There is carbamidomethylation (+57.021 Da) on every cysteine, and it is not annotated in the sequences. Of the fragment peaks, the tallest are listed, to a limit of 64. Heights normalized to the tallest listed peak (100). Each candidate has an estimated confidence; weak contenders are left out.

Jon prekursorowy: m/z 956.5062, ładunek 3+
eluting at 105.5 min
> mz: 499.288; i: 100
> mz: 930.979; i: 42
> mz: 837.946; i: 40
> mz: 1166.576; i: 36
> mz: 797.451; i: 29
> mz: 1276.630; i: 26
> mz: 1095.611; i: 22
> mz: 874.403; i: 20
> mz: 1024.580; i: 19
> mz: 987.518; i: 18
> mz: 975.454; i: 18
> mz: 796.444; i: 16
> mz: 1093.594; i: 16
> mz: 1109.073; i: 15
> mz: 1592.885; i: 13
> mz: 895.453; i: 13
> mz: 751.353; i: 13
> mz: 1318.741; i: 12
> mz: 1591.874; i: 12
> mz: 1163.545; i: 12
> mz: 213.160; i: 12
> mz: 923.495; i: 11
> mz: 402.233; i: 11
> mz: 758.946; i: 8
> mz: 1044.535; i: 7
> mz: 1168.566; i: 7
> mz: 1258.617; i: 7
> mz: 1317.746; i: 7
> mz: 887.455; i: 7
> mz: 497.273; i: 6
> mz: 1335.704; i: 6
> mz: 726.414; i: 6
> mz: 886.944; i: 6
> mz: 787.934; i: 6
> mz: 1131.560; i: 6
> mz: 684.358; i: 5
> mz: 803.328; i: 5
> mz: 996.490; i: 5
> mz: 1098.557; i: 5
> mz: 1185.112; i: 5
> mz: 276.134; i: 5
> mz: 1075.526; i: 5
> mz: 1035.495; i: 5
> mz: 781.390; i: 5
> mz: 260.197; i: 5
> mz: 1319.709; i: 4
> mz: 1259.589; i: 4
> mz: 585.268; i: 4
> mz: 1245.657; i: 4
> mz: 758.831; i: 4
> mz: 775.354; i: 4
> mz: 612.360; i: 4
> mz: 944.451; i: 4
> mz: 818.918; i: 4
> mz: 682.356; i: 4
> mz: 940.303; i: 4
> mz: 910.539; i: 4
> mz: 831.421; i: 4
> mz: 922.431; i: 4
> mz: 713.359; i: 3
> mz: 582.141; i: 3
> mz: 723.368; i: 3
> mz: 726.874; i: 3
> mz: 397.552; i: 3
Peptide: SGSQGSVM(ox)ATLQLPATNLANLANLPPGTK (90%)
PTMs: oxidation on M8
Elemental formula: C122H207N35O42S
Precursor mass error: +3.8 ppm
Cleavages seen: 11 of 28
Source protein: YEATS domain-containing protein 2 (YEATS2, Q9ULM3)
Position in protein: 730-758
Measured neutral mass: 2866.497 Da
Residues the ladder does not order: S1-L11, P14-L18, P26-K29
Fragment ions: 499.288 (y5), 797.451 (y8), 1276.630 (b13), 1095.611 (y11), 1024.580 (y10), 796.444 (y16²⁺), 1592.885 (y16 13C), 1591.874 (y16), 1163.545 (b12), 402.233 (y4), 1258.617 (b13-H2O), 497.273 (internal PATNL), 726.414 (y7), 787.934 (y16-NH3²⁺), 803.328 (b9-H2O), 1035.495 (b11), 1259.589 (b13-NH3), 585.268 (b7-H2O), 1245.657 (y25-H2O²⁺), 612.360 (y6), 910.539 (y9)

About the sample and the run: This one is from Homo sapiens. Sample details: strain: U2OS; treatment: hydroxyurea; time: 2 h; extract: His10-SUMO-2 conjugate purification (denaturing). Proteins were subjected to digestion with trypsin. Fragmentation mode: HCD.